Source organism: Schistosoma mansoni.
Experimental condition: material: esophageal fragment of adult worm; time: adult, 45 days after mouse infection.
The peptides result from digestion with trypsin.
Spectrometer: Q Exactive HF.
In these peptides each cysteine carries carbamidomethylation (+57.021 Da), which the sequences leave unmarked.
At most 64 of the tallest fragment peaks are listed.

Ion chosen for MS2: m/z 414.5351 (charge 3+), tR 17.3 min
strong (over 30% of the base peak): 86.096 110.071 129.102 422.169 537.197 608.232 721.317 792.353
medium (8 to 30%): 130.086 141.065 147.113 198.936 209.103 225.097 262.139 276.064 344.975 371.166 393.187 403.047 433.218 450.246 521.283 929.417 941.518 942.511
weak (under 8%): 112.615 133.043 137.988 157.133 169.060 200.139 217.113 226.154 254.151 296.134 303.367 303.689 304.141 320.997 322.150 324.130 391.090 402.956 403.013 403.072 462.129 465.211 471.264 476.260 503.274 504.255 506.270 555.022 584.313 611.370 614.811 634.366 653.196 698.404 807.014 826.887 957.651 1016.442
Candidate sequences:
#1 KPSHAIADCDK (near certain)
Modifications: only the fixed ones
Precursor mass error: -2.9 ppm
Explained intensity: 78%
Cleavages seen: 9 of 10
Protein match: Putative heat shock protein 70 (Hsp70)-interacting protein (G4VJJ1)
Neutral mass: 1240.583 Da
Residues whose order the peaks leave open: K1-P2
Marked peaks: 86.096 -> imm L/I, 110.071 -> imm H, 129.102 -> y1-H2O, 130.086 -> y1-NH3, 133.043 -> imm C(cam), 147.113 -> y1, 209.103 -> internal HA, 217.113 -> b4-NH3++, 225.097 -> internal SH, 226.154 -> b2, 262.139 -> y2, 276.064 -> internal DC, 296.134 -> internal SHA, 304.141 -> internal PSH-H2O, 322.150 -> internal PSH, 391.090 -> internal DCD, 393.187 -> internal PSHA, 422.169 -> y3, 433.218 -> b4-NH3, 450.246 -> b4, 462.129 -> internal ADCD, 465.211 -> y8++, 503.274 -> b5-H2O, 504.255 -> b5-NH3, 506.270 -> internal PSHAI, 521.283 -> b5, 537.197 -> y4, 608.232 -> y5, 634.366 -> b6, 721.317 -> y6, 792.353 -> y7, 929.417 -> y8, 1016.442 -> y9